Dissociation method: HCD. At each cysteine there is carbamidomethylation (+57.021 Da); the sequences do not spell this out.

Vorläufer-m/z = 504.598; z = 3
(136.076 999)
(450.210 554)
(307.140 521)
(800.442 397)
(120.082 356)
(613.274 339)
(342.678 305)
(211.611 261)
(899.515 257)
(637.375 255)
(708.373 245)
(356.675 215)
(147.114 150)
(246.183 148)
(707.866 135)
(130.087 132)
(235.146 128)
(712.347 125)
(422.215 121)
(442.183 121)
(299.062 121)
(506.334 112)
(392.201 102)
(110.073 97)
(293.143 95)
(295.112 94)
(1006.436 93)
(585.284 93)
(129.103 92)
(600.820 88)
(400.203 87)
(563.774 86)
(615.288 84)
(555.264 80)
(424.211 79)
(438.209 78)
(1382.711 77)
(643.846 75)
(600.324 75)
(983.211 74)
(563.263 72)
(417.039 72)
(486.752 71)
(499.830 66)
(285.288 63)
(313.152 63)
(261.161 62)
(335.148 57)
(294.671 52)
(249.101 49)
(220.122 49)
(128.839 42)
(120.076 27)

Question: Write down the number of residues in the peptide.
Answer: Residue count: 12.

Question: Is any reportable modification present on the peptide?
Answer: Nope.

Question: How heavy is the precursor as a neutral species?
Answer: The expression (m/z − 1.00728) × 3 evaluates to 1510.772 Da.

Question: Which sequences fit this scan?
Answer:
#1 PSQHYVYMFLVK, probability 99%

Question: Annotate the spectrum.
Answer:
ion	m/z
y1	147.114
y2	246.183
y4	506.334
y5	637.375
y6	800.442
y7	899.515
y9++	600.324
y11++	707.866
b3	313.152
b4	450.210
b5	613.274
b5++	307.140
b6	712.347
b6++	356.675
b7++	438.209
b8	1006.436
y1-H2O	129.103
y1-NH3	130.087
a4	422.215
a5	585.284
int FL	261.161
int YM	295.112
int MFL	392.201
int YMF	442.183
int YMFL	555.264
int HYVY	563.263
immonium H	110.073
immonium F	120.082
immonium Y	136.076

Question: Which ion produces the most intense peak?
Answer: The ion observed at m/z 136.076 is immonium Y. It represents the immonium ion of tyrosine.